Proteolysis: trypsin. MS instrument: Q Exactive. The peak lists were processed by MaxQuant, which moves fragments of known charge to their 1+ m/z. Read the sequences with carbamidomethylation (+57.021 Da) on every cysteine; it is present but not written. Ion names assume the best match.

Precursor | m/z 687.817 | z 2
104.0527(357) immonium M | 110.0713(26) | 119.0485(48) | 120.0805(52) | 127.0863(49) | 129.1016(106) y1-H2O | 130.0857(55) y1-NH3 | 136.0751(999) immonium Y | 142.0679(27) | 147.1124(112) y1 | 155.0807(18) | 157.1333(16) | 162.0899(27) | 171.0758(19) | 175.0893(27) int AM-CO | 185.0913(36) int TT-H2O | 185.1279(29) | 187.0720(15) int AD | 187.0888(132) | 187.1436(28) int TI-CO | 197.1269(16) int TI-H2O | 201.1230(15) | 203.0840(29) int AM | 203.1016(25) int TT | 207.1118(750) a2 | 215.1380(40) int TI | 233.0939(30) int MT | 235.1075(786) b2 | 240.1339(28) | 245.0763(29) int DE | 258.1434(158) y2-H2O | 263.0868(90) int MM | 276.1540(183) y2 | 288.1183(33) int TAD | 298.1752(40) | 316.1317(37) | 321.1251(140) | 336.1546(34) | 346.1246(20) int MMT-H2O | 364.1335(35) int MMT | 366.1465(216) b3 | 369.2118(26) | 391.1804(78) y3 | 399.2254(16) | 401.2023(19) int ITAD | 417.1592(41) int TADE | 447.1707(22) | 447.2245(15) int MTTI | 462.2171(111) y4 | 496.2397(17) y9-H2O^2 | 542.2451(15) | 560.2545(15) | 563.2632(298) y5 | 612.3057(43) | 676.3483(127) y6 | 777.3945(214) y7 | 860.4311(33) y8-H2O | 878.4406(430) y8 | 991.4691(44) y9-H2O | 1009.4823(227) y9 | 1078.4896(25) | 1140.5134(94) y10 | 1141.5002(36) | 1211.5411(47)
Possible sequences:
* YAMMTTITADEK - 99%
Modified residues: none
Chemical formula: C58H95N13O21S2
Bonds covered: 10 of 11
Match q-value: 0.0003
Observed mass: 1373.619 Da